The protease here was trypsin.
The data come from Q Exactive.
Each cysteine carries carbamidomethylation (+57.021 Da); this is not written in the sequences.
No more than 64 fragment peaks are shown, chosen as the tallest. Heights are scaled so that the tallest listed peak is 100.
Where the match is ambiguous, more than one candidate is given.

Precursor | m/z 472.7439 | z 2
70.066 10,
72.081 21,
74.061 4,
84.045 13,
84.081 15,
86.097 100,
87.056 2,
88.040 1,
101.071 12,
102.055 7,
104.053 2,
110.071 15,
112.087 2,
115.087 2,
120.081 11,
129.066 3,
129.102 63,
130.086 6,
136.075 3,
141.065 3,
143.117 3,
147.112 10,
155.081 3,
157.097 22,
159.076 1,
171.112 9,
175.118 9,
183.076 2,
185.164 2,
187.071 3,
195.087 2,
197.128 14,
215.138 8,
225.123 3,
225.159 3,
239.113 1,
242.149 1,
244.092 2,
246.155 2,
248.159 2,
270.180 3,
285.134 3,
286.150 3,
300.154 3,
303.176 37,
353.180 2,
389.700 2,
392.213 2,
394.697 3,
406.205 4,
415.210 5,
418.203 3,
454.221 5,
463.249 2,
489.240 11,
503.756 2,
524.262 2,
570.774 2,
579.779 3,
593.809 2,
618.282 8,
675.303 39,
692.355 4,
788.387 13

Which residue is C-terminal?
That is arginine (R).

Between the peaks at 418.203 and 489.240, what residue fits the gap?
The residue mass of alanine (A) is 71.037, which matches the gap of 71.037.

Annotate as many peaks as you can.
y1+ 175.118, y2+ 303.176, y3+ 418.203, y4+ 489.240, y5+ 618.282, y6+ 675.303, y7+ 788.387, y7++ 394.697, b2+ 157.097, b3+ 270.180, y2-NH3+ 286.150, a2+ 129.102, internal LG-CO 143.117, internal GE-CO 159.076, internal LG 171.112, internal GE 187.071, internal DQ 244.092, internal LGE 300.154, imm V 72.081, imm E-H2O 84.045, imm L/I 86.097, imm D 88.040, imm Q 101.071, imm E 102.055, imm R-NH3 112.087

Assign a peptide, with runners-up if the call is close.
{"GVLGEADQR": "99%"}

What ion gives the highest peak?
The annotation at m/z 86.097 is imm L/I, which stands for the immonium ion of leucine or isoleucine.

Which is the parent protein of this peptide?
Alanine--tRNA ligase (AARS, A0A671VHR4), residues 625 to 633.

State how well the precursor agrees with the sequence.
Since the calculated m/z is 472.7434, the error works out to +1.0 ppm.

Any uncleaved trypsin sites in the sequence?
Missed cleavages: none.